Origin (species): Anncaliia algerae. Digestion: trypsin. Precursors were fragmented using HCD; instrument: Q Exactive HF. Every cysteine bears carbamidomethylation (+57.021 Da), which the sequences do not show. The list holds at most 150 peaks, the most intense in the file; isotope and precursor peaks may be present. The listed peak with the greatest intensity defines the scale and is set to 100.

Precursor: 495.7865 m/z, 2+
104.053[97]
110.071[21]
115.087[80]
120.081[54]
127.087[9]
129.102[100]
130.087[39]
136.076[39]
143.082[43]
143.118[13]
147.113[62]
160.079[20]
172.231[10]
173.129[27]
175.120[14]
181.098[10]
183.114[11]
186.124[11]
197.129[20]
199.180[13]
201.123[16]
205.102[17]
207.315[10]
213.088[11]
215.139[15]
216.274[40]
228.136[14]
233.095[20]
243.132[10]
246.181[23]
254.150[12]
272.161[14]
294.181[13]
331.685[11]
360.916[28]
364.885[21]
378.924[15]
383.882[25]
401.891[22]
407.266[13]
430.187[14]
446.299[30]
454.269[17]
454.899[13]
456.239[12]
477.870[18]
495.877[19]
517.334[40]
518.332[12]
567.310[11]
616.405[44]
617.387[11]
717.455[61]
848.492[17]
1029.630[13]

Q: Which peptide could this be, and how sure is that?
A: AAMTVASIVK
Certainty: 0.99

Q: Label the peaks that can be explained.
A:
M immonium: 104.053
a_2: 115.087
y_1-H2O: 129.102
y_1-NH3: 130.087
b_2: 143.082
y_1: 147.113
int(TV-CO): 173.129
int(TV-H2O): 183.114
int(TV): 201.123
int(MT-CO): 205.102
int(MT): 233.095
y_2: 246.181
int(TVA-H2O): 254.150
int(TVA): 272.161
y_4: 446.299
y_5: 517.334
y_6: 616.405
y_7: 717.455
y_8: 848.492

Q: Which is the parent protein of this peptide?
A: T-complex protein 1 subunit gamma (H312_01014, A0A059F3Q1), residues 26 to 35.